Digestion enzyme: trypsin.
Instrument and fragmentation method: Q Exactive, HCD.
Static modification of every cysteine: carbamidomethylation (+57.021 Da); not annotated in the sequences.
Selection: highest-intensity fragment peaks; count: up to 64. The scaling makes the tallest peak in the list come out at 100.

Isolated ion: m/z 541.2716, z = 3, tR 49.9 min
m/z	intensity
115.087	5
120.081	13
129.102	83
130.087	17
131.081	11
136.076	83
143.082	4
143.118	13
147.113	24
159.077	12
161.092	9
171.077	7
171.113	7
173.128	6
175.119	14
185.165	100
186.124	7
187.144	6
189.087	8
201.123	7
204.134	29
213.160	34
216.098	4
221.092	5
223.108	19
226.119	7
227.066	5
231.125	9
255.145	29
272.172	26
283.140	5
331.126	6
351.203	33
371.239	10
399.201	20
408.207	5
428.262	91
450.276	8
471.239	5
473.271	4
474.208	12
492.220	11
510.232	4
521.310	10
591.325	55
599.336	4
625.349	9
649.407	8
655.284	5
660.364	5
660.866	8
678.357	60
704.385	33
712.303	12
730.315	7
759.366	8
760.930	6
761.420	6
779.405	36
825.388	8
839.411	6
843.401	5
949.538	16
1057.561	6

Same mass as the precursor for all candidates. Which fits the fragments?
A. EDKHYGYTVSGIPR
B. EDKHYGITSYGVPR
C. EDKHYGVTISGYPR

B, i.e. EDKHYGITSYGVPR. Tally of matched b and y ions: 4 for A, 11 for B and 4 for C.

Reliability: very strong
Annotation: 175.12 [y1] | 272.17 [y2] | 371.24 [y3] | 186.12 [y3²⁺] | 428.26 [y4] | 591.33 [y5] | 678.36 [y6] | 779.41 [y7] | 510.23 [b4] | 730.32 [b6] | 843.40 [b7] | 255.15 [y2-NH3] | 227.07 [b2-H2O] | 492.22 [b4-H2O] | 655.28 [b5-H2O] | 712.30 [b6-H2O] | 825.39 [b7-H2O] | 143.12 [internal-GI-CO] | 161.09 [internal-TS-CO] | 171.08 [internal-TS-H2O] | 171.11 [internal-GI] | 189.09 [internal-TS] | 221.09 [internal-YG] | 471.24 [internal-HYGI] | 136.08 [imm Y]